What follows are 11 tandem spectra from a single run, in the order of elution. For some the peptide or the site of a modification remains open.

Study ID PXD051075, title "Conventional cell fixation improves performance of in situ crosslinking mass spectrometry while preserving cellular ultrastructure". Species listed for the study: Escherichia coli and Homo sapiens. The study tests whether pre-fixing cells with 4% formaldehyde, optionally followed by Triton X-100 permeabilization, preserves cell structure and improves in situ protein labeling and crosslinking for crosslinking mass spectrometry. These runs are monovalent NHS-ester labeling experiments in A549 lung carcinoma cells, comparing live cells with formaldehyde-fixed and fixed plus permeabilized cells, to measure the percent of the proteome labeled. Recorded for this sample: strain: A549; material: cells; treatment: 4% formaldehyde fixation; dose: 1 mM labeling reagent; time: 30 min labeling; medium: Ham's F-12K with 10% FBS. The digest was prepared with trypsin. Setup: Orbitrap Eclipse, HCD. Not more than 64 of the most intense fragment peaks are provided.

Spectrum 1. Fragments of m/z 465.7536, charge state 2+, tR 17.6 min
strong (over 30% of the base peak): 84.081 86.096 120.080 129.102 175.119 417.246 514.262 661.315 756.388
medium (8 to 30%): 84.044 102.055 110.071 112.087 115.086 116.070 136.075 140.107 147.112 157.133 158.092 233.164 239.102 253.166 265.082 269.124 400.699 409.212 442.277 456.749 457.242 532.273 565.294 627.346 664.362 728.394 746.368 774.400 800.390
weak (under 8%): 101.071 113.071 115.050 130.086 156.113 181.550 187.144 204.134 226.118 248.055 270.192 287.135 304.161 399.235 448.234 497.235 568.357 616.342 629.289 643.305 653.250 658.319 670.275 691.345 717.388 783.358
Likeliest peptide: LREDLER, probable
Elemental formula: C38H67N13O14
Monoisotopic mass: 929.4930 Da
Intensity explained: 57%
Ions assigned:
* 175.12 = y_1
* 514.26 = b_4
* 86.10 = imm. L/I
* 417.25 = y_3
* 661.32 = y_5
* 756.39 = b_6
* 253.17 = b_2-NH3
* 627.35 = b_5
* 102.06 = imm. E
* 158.09 = y_1-NH3
* 800.39 = y_6-NH3
* 457.24 = prec-NH3^2
* 728.39 = a_6
* 84.04 = imm. E-H2O
* 112.09 = imm. R-NH3
* 532.27 = y_4
* 400.70 = y_6-NH3^2
* 409.21 = y_6^2
* 456.75 = prec-H2O^2
* 270.19 = b_2
* 497.24 = b_4-NH3
* 643.31 = y_5-H2O
* 304.16 = y_2
* 287.14 = y_2-NH3
* 399.24 = b_3

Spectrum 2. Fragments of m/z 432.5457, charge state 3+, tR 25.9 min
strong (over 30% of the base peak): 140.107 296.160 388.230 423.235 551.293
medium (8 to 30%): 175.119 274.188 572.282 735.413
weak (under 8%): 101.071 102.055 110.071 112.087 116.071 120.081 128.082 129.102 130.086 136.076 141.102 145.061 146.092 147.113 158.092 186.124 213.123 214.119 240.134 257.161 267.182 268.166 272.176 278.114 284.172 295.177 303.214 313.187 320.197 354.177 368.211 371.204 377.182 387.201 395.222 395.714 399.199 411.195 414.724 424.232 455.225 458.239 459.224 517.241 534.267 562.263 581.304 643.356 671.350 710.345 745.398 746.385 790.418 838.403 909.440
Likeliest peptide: SGELAQEYDKR, probable
Elemental formula: C54H86N16O21
Monoisotopic mass: 1294.6153 Da
Intensity explained: 10%
Ions assigned:
* 175.12 = y_1
* 136.08 = imm. Y
* 303.21 = y_2
* 158.09 = y_1-NH3
* 101.07 = imm. Q
* 710.35 = y_5
* 909.44 = y_7
* 145.06 = b_2
* 112.09 = imm. R-NH3
* 102.06 = imm. E
* 455.23 = y_7^2
* 838.40 = y_6
* 411.20 = y_6-NH3^2
* 581.30 = y_4

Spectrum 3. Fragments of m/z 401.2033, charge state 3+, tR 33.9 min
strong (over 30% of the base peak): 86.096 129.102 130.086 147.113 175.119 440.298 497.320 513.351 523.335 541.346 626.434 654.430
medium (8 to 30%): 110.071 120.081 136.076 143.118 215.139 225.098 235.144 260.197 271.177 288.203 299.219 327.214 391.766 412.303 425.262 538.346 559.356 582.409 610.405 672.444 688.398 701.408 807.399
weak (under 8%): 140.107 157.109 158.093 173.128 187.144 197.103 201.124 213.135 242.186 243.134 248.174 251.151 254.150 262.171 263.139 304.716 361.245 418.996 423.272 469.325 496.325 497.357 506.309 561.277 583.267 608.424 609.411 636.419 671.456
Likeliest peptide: AVSHEDQFLR, probable
Elemental formula: C52H80N16O17
Monoisotopic mass: 1200.5887 Da
Intensity explained: 12%
Ions assigned:
* 86.10 = imm. L/I
* 175.12 = y_1
* 120.08 = imm. F
* 110.07 = imm. H
* 143.12 = a_2
* 807.40 = y_6
* 288.20 = y_2
* 271.18 = y_2-NH3
* 157.11 = y_1-H2O
* 158.09 = y_1-NH3
Probable co-eluting peptide: RGILTLK [z=2] - y_1 147.11, y_2 260.20, b_3 327.21, y_3 361.25, b_4 440.30, b_5 541.35, b_6 654.43

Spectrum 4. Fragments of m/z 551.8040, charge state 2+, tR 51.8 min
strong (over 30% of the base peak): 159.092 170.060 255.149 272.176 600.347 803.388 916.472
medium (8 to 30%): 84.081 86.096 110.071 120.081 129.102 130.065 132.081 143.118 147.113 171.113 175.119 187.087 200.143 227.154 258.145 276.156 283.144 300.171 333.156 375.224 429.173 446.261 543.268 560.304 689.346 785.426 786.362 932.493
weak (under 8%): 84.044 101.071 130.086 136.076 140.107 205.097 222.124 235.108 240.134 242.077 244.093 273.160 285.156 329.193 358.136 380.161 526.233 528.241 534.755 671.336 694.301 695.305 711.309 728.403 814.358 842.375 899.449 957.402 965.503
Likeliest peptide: AVFGQPAAVSR, secure
Elemental formula: C49H79N15O14
Monoisotopic mass: 1101.5931 Da
Intensity explained: 18%
Ions assigned:
* 600.35 = y_6
* 120.08 = imm. F
* 300.17 = b_3-H2O
* 143.12 = a_2
* 785.43 = y_8
* 932.49 = y_9
* 171.11 = b_2
* 175.12 = y_1
* 101.07 = imm. Q
* 728.40 = y_7
* 84.04 = imm. Q-NH3
Probable co-eluting peptide: WLNENAVEK [z=2] - y_1 147.11, y_2 276.16, y_3 375.22, y_4 446.26, y_5 560.30, y_6 689.35, y_7 803.39, y_8 916.47

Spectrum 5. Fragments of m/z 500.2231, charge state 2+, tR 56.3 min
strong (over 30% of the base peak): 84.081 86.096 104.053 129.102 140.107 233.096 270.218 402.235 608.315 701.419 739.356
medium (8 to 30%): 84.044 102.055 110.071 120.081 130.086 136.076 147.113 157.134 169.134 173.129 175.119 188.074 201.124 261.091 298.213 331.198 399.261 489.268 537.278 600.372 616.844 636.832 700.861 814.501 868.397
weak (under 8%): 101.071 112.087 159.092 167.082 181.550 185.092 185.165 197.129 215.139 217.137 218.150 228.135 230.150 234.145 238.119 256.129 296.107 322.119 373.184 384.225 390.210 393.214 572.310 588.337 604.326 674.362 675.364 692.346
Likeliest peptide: MEMAFNTR, secure
Elemental formula: C41H66N12O13S2
Monoisotopic mass: 998.4314 Da
Intensity explained: 27%
Ions assigned:
* 739.36 = y_6
* 233.10 = a_2
* 608.32 = y_5
* 104.05 = imm. M
* 261.09 = b_2
* 175.12 = y_1
* 120.08 = imm. F
* 868.40 = y_7
* 537.28 = y_4
* 84.04 = imm. E-H2O
* 102.06 = imm. E
* 390.21 = y_3
* 112.09 = imm. R-NH3
* 373.18 = y_3-NH3
Probable co-eluting peptide: TKYPTQSGKPPLLVSAPSK [z=4] - y_1 147.11, b_2 230.15, y_2 234.15, y_3 331.20, b_3 393.21, y_4 402.24, y_5 489.27, y_6 588.34, y_7 701.42, y_8 814.50

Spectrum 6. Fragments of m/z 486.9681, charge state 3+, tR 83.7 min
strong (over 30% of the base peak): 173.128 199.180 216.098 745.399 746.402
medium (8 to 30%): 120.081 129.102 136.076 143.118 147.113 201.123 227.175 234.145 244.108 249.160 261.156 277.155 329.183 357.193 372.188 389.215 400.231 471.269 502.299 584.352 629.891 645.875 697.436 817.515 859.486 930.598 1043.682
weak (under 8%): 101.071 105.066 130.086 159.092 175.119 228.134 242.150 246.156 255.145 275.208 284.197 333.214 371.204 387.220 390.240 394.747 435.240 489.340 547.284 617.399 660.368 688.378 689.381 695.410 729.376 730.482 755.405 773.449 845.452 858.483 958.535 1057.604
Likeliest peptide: TVSQIISLQTLKK, secure
Elemental formula: C65H119N17O20
Monoisotopic mass: 1457.8817 Da
Intensity explained: 22%
Ions assigned:
* 173.13 = a_2
* 817.52 = y_7
* 930.60 = y_8
* 129.10 = y_1-H2O
* 201.12 = b_2
* 629.89 = y_11^2
* 1043.68 = y_9
* 147.11 = y_1
* 130.09 = y_1-NH3
* 101.07 = imm. Q
* 489.34 = y_4
* 730.48 = y_6
* 617.40 = y_5
* 275.21 = y_2
Probable co-eluting peptide: LLGWIQNK [z=2] - b_2 227.18, y_2 261.16, b_3 284.20, y_3 389.22, y_4 502.30, y_5 688.38, y_6 745.40, y_7 858.48

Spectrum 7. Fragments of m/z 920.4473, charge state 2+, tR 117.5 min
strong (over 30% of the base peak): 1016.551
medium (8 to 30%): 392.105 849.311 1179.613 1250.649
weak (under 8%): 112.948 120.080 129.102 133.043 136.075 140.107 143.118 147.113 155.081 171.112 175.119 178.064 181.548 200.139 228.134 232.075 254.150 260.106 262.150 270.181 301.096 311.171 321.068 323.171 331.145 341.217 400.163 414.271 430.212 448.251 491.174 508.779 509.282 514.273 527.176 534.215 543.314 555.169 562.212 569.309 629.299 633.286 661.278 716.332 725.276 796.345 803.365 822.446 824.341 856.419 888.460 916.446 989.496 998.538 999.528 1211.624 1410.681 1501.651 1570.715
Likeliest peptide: GLVC[Carbamidomethyl]C[Carbamidomethyl]AYPPGAFVSVSR, secure
Elemental formula: C81H126N22O23S2
Monoisotopic mass: 1838.8808 Da
Intensity explained: 71%
Ions assigned:
* 1016.55 = y_10
* 1179.61 = y_11
* 392.11 = internal-C[Carbamidomethyl]C[Carbamidomethyl]A
* 1250.65 = y_12
* 1410.68 = y_13
* 175.12 = y_1
* 999.53 = y_10-NH3
* 321.07 = internal-C[Carbamidomethyl]C[Carbamidomethyl]
* 509.28 = y_10^2 M+1
* 448.25 = y_4
* 824.34 = b_7
* 508.78 = y_10^2
* 661.28 = b_6
* 120.08 = imm. F
* 1570.72 = y_14
* 270.18 = b_3
* 998.54 = y_10-H2O
* 171.11 = b_2
* 136.08 = imm. Y
* 262.15 = y_2
* 822.45 = y_8
* 133.04 = imm. C(cam)
* 796.35 = a_7
* 633.29 = a_6
* 155.08 = internal-PG
* 491.17 = internal-VC[Carbamidomethyl]C[Carbamidomethyl]A
* 143.12 = a_2
* 555.17 = internal-C[Carbamidomethyl]C[Carbamidomethyl]AY
* 232.08 = internal-C[Carbamidomethyl]A
* 260.11 = internal-VC[Carbamidomethyl]
* 323.17 = internal-PPGA
* 430.21 = b_4
* 569.31 = internal-PPGAFV

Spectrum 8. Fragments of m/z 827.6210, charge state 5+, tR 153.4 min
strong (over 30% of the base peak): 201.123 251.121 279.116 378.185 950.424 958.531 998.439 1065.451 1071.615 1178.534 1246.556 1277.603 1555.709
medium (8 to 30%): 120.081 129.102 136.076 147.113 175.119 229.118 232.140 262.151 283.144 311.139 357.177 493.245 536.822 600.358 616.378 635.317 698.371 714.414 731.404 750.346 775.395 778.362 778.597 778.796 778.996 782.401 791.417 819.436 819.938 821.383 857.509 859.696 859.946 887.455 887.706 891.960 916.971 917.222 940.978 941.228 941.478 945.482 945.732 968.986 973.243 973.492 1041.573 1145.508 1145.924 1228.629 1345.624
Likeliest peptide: DIQNTQC[Carbamidomethyl]LLNVEHLSAGC[Carbamidomethyl]PHVTLQFADSKGDVGLGLVK, uncertain
Ions assigned:
* 201.12 = a_2
* 229.12 = b_2
* 129.10 = y_1-H2O
* 857.51 = y_9
* 536.82 = y_11^2
* 357.18 = b_3
* 120.08 = imm. F
* 1228.63 = y_24^2
* 147.11 = y_1

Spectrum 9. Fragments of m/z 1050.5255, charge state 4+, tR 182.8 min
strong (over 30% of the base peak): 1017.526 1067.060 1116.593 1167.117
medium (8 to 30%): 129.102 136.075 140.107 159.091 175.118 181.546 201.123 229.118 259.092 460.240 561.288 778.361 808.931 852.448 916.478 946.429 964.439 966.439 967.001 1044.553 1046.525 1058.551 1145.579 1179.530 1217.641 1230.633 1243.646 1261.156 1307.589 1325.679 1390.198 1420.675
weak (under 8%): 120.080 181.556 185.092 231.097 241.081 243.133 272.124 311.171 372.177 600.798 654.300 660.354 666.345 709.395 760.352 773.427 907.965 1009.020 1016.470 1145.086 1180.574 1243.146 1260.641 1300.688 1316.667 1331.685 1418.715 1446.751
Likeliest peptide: EELDKYWSQQIEESTTVVTTQSAEVGAAETTLTELRR, secure
Elemental formula: C179H288N48O68
Monoisotopic mass: 4198.0554 Da
Intensity explained: 72%
Ions assigned:
* 1067.06 = y_20^2
* 1017.53 = y_19^2
* 1116.59 = y_21^2
* 1167.12 = y_22^2
* 967.00 = y_18^2
* 852.45 = y_16^2
* 916.48 = y_17^2
* 1261.16 = y_24^2
* 1217.64 = y_23^2
* 1390.20 = y_26^2
* 808.93 = y_15^2
* 1325.68 = y_25^2
* 259.09 = b_2
* 964.44 = b_7
* 136.08 = imm. Y
* 201.12 = internal-TV
* 1307.59 = b_10
* 175.12 = y_1
* 1058.55 = y_20-NH3^2
* 778.36 = b_6
* 1179.53 = b_9
* 1420.68 = b_11
* 159.09 = imm. W
* 946.43 = b_7-H2O
* 229.12 = internal-LD
* 241.08 = b_2-H2O
* 907.97 = y_17-NH3^2
* 654.30 = b_10^2
* 231.10 = a_2
* 760.35 = b_6-H2O
* 1446.75 = y_27^2
* 1316.67 = y_25-H2O^2
* 272.12 = internal-AAE
* 243.13 = internal-EL
* 1009.02 = y_19-NH3^2
* 1300.69 = y_12-NH3
* 372.18 = b_3

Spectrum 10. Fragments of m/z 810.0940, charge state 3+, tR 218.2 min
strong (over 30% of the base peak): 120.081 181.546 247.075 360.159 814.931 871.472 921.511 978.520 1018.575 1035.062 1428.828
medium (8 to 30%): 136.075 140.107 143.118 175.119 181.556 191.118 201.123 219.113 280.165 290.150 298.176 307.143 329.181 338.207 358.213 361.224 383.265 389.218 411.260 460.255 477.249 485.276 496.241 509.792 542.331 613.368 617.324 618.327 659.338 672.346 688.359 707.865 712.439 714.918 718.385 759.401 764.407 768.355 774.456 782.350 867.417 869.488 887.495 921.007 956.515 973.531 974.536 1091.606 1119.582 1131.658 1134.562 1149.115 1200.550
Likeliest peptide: MDILDVLTLAAQELSRPGC[Carbamidomethyl]LGR, secure
Elemental formula: C103H178N30O33S2
Monoisotopic mass: 2427.2614 Da
Intensity explained: 36%
Ions assigned:
* 978.52 = y_18^2
* 871.47 = y_16^2
* 1035.06 = y_19^2
* 814.93 = y_15^2
* 247.08 = b_2
* 921.51 = y_17^2 M+1
* 360.16 = b_3
* 921.01 = y_17^2
* 707.87 = y_13^2
* 175.12 = y_1
* 764.41 = y_14^2
* 1149.12 = y_21^2
* 672.35 = y_12^2
* 1091.61 = y_20^2

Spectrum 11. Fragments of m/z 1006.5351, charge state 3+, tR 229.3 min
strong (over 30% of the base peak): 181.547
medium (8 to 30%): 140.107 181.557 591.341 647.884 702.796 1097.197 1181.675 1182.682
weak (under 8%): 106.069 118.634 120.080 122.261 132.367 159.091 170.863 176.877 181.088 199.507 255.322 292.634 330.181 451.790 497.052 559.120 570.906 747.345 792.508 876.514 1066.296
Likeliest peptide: DSILNPSDKEEVPTPTLGSITIPRPQGR, uncertain
Ions assigned:
* 591.34 = y_11^2
* 1182.68 = y_11 M+1
* 1181.68 = y_11
* 647.88 = y_12^2